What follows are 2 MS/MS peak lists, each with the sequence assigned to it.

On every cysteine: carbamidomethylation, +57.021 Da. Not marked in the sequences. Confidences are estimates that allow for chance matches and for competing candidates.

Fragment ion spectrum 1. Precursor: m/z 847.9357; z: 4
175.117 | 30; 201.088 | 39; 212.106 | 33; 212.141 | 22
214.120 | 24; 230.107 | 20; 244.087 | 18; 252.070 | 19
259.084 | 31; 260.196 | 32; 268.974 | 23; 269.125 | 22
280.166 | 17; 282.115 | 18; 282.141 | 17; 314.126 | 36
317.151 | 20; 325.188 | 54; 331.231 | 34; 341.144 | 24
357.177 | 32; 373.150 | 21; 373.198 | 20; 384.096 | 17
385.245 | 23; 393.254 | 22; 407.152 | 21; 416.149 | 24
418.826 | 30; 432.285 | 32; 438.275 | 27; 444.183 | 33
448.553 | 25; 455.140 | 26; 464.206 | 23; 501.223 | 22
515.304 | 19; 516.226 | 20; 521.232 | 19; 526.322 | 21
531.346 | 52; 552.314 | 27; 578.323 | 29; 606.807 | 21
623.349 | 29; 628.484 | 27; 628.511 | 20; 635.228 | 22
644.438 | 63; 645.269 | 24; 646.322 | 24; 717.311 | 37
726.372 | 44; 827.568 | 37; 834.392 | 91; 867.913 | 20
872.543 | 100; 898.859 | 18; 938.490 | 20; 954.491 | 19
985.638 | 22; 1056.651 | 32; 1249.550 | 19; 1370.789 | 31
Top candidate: YGIDATNVGDEGGFAPNILNANEALDLLVTAIK - 0.90
Precursor mass error: -1.8 ppm
Taxon: Plasmodium falciparum
Precursor neutral mass: 3387.714 Da
Marked peaks:
175.117 | 30 <?>; 201.088 | 39 <?>; 212.106 | 33 <?>; 212.141 | 22 <?>
214.120 | 24 <?>; 230.107 | 20 <?>; 244.087 | 18 <?>; 252.070 | 19 <?>
259.084 | 31 <?>; 260.196 | 32 <y2>; 268.974 | 23 <?>; 269.125 | 22 <?>
280.166 | 17 <?>; 282.115 | 18 <?>; 282.141 | 17 <?>; 314.126 | 36 <?>
317.151 | 20 <?>; 325.188 | 54 <internal PNI>; 331.231 | 34 <y3>; 341.144 | 24 <?>
357.177 | 32 <internal GIDA>; 373.150 | 21 <?>; 373.198 | 20 <?>; 384.096 | 17 <?>
385.245 | 23 <internal LVTA>; 393.254 | 22 <?>; 407.152 | 21 <?>; 416.149 | 24 <?>
418.826 | 30 <?>; 432.285 | 32 <y4>; 438.275 | 27 <?>; 444.183 | 33 <?>
448.553 | 25 <?>; 455.140 | 26 <?>; 464.206 | 23 <?>; 501.223 | 22 <?>
515.304 | 19 <?>; 516.226 | 20 <?>; 521.232 | 19 <?>; 526.322 | 21 <?>
531.346 | 52 <y5>; 552.314 | 27 <internal PNILN>; 578.323 | 29 <?>; 606.807 | 21 <?>
623.349 | 29 <internal PNILNA>; 628.484 | 27 <?>; 628.511 | 20 <?>; 635.228 | 22 <?>
644.438 | 63 <y6>; 645.269 | 24 <?>; 646.322 | 24 <?>; 717.311 | 37 <b7-H2O>
726.372 | 44 <?>; 827.568 | 37 <?>; 834.392 | 91 <b8>; 867.913 | 20 <?>
872.543 | 100 <y8>; 898.859 | 18 <?>; 938.490 | 20 <?>; 954.491 | 19 <?>
985.638 | 22 <y9>; 1056.651 | 32 <y10>; 1249.550 | 19 <b13>; 1370.789 | 31 <y13>

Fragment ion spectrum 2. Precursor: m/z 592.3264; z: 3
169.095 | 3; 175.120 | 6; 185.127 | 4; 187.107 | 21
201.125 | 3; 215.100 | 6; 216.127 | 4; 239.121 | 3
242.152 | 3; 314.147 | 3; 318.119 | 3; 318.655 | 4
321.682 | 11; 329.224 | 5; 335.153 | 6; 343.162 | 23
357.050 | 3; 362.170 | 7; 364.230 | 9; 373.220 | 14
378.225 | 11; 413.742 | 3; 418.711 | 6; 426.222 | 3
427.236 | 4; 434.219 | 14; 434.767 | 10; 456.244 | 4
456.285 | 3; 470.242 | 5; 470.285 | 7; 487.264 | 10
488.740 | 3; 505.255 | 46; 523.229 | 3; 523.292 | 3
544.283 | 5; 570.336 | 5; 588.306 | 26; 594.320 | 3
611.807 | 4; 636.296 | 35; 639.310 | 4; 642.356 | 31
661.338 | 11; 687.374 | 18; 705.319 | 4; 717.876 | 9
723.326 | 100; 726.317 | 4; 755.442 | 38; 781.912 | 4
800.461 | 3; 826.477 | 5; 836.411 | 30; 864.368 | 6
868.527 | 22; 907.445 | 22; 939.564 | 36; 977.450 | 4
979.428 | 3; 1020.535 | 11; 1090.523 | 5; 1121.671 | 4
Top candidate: SKLGANAILAISMAVCR - 0.99
Precursor mass error: -1.1 ppm
Taxon: Plasmodium falciparum
Precursor neutral mass: 1773.957 Da
Marked peaks:
169.095 | 3 <?>; 175.120 | 6 <y1>; 185.127 | 4 <internal AI>; 187.107 | 21 <?>
201.125 | 3 <internal IS>; 215.100 | 6 <?>; 216.127 | 4 <?>; 239.121 | 3 <?>
242.152 | 3 <internal LGA>; 314.147 | 3 <internal GANA>; 318.119 | 3 <y2-NH3>; 318.655 | 4 <y5²⁺>
321.682 | 11 <b7²⁺>; 329.224 | 5 <b3>; 335.153 | 6 <y2>; 343.162 | 23 <?>
357.050 | 3 <?>; 362.170 | 7 <y6²⁺>; 364.230 | 9 <?>; 373.220 | 14 <?>
378.225 | 11 <b8²⁺>; 413.742 | 3 <?>; 418.711 | 6 <y7²⁺>; 426.222 | 3 <?>
427.236 | 4 <?>; 434.219 | 14 <y3>; 434.767 | 10 <b9²⁺>; 456.244 | 4 <?>
456.285 | 3 <?>; 470.242 | 5 <?>; 470.285 | 7 <b10²⁺>; 487.264 | 10 <?>
488.740 | 3 <?>; 505.255 | 46 <y4>; 523.229 | 3 <?>; 523.292 | 3 <?>
544.283 | 5 <?>; 570.336 | 5 <b12²⁺>; 588.306 | 26 <?>; 594.320 | 3 <y11-NH3²⁺>
611.807 | 4 <?>; 636.296 | 35 <y5>; 639.310 | 4 <?>; 642.356 | 31 <b7>
661.338 | 11 <?>; 687.374 | 18 <?>; 705.319 | 4 <y6-H2O>; 717.876 | 9 <?>
723.326 | 100 <y6>; 726.317 | 4 <?>; 755.442 | 38 <b8>; 781.912 | 4 <?>
800.461 | 3 <?>; 826.477 | 5 <?>; 836.411 | 30 <y7>; 864.368 | 6 <?>
868.527 | 22 <b9>; 907.445 | 22 <y8>; 939.564 | 36 <b10>; 977.450 | 4 <?>
979.428 | 3 <?>; 1020.535 | 11 <y9>; 1090.523 | 5 <?>; 1121.671 | 4 <b12-H2O>

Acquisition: The sample originates from Plasmodium falciparum 3D7. Native P. falciparum 3D7 protein extract applied to m7GTP agarose (control: GTP agarose) beads, eluted with m7GTP; eluted proteins digested and analysed by LC-MS/MS on a Bruker impact II QTOF. Conditions of this sample: strain: 3D7. Cleaved with trypsin. The instrument was impact II.